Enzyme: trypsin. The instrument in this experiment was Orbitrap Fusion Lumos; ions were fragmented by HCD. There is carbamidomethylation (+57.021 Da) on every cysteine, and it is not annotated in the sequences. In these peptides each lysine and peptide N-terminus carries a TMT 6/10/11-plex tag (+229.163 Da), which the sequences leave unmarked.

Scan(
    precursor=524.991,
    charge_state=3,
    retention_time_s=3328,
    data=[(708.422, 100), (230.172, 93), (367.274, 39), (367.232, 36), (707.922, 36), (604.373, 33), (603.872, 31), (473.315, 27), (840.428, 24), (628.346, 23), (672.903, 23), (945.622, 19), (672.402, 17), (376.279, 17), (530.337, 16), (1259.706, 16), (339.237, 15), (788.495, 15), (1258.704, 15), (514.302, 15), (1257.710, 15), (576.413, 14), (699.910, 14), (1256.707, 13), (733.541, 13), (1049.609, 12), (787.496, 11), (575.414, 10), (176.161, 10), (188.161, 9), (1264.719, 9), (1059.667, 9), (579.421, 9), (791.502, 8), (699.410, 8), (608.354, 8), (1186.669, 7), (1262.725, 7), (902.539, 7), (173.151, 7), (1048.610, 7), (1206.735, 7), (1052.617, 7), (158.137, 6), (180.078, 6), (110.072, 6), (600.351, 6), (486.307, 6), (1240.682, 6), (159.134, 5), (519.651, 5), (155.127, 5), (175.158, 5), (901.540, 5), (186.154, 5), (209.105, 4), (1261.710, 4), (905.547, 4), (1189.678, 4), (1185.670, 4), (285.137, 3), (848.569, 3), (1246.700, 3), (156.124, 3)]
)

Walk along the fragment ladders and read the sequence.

The 3+ precursor at m/z 524.991 corresponds to a neutral mass of 1571.951 Da.

y fragments, read from the C-terminus, starting with one water and one proton (19.018):
y1 376.279: +357.261 = K(+229.16)
y2 733.541: +357.262 = K(+229.16)
y3 848.569: +115.028 = D
y4 945.622: +97.053 = P
y5 1059.667: +114.045 = N
y6 1206.735: +147.068 = F
The gap from the last y ion to the whole peptide (MH+) is 366.22, which corresponds to H with the terminal +229.16

The b ladder begins at 1.007 (a proton) and is read from the N-terminus:
b1 367.232: +366.225 = H with the terminal +229.16
b2 514.302: +147.070 = F
b3 628.346: +114.044 = N
b5 840.428: +212.082 = maybe D + P; order not shown
Last b ion to whole peptide (MH+, less water): 714.52 = a mass that would fit K(+229.16) + K(+229.16)

HFNPDKK, calculated mass 1571.939 Da, is the peptide that was matched.

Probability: 99%
Peaks accounted for:
- y1, 376.279
- y2, 733.541
- y2++, 367.274
- y3, 848.569
- y4, 945.622
- y4++, 473.315
- y5, 1059.667
- y5++, 530.337
- y6, 1206.735
- y6++, 603.872
- b1, 367.232
- b2, 514.302
- b3, 628.346
- b5, 840.428
- a1, 339.237
- a2, 486.307
- a3, 600.351
- Imm-H, 110.072
- cleaved tag, 230.172
- y6++ 13C, 604.373